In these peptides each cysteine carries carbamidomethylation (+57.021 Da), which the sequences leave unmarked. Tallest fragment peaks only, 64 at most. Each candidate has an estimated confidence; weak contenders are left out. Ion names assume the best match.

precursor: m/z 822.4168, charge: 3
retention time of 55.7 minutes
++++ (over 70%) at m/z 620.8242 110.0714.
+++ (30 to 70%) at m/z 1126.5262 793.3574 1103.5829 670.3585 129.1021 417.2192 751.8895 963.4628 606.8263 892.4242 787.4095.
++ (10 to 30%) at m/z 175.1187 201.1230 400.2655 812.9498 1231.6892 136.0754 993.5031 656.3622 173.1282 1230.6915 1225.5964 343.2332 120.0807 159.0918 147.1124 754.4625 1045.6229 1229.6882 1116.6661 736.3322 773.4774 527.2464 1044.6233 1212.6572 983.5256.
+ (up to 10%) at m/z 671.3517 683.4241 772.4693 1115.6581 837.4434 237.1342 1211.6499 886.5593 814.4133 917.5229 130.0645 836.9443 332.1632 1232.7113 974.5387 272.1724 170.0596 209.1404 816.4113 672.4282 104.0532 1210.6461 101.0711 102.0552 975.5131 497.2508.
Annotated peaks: b12^2+ 620.82, Imm-H 110.07, y11 1126.53, y8 793.36, b11 1103.58, b13^2+ 670.36, y4 417.22, b14^2+ 751.89, y10 963.46, y9 892.42, b15^2+ 787.41, y1 175.12, Imm-Y 136.08, y12 1225.60, Imm-F 120.08, b8 754.46, y7 736.33, b7 683.42, b16^2+ M+1 837.44, internal-HV 237.13, b9 917.52, b16^2+ 836.94, b10 974.54, internal-HV-CO 209.14, parent-H2O^3+ 816.41, Imm-E 102.06
Interpretation: RSGIGVIAYGEHVYAVGGFDGANR (0.99)
Modifications: none | Monoisotopic mass: 2464.2248 Da | Precursor error: +1.5 ppm | Matched intensity: 61% | Bonds covered: 13 of 23 | Taxon: Homo sapiens | Order not shown by the fragments: R1-I7, G18-D20, G21-N23

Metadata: The sample material stems from Homo sapiens. Conditions of this sample: material: ejaculated spermatozoa. The proteins had been digested by trypsin. Peptide fragmentation: HCD.